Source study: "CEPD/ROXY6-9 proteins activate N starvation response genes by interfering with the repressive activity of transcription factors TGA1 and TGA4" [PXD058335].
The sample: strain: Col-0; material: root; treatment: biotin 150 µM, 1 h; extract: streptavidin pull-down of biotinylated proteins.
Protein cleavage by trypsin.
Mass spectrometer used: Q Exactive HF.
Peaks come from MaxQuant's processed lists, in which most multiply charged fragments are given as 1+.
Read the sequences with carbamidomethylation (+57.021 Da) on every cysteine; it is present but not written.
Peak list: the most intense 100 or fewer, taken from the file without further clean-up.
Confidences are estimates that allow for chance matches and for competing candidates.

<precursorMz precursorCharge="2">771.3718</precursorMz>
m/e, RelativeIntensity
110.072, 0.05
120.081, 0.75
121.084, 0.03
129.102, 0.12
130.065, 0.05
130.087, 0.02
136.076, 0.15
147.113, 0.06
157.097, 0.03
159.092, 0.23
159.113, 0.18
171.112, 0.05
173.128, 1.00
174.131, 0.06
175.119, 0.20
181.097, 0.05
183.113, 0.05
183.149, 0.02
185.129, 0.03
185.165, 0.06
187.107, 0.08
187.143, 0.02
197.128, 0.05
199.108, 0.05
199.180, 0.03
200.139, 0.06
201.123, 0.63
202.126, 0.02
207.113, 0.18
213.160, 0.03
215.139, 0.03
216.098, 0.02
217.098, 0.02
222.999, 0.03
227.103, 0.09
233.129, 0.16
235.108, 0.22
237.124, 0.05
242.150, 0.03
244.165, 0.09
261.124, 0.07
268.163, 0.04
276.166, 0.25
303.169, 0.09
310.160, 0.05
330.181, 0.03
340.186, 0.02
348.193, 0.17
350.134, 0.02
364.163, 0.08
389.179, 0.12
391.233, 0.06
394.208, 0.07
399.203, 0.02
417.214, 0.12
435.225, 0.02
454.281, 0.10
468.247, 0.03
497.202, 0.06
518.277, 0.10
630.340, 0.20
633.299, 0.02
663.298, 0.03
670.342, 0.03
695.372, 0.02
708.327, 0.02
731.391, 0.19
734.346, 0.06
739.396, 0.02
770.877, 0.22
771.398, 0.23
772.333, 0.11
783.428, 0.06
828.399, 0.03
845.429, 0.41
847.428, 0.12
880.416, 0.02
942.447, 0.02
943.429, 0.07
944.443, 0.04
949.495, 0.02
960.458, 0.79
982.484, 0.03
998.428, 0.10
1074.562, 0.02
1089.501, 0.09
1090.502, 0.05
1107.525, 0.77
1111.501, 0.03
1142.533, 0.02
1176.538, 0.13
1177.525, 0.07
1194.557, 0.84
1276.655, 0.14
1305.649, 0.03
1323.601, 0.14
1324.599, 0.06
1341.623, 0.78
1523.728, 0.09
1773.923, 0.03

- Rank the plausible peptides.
  SIFSFDNTK(+226.08)TR
Match confidence: 0.90

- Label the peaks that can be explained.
  120.081: imm(F), 121.084: imm(F)+i, 173.128: a2, 174.131: a2+i, 175.119: y1, 183.113: b2-18, 201.123: b2, 202.126: b2+i, 207.113: int FS-28, 216.098: int NT, 217.098: int FS-18, 235.108: int FS, 276.166: y2, 330.181: b3-18, 348.193: b3, 350.134: int SFD, 417.214: b4-18, 435.225: b4, 497.202: int FSFD, 630.340: y3, 731.391: y4, 828.399: y5-17, 845.429: y5, 942.447: y6-18, 943.429: y6-17, 960.458: y6, 1107.525: y7, 1176.538: y8-18, 1177.525: y8-17, 1194.557: y8, 1341.623: y9

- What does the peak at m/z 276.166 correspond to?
  The signal at m/z 276.166 corresponds to y2, namely the last 2 residues (TR), charge 1+.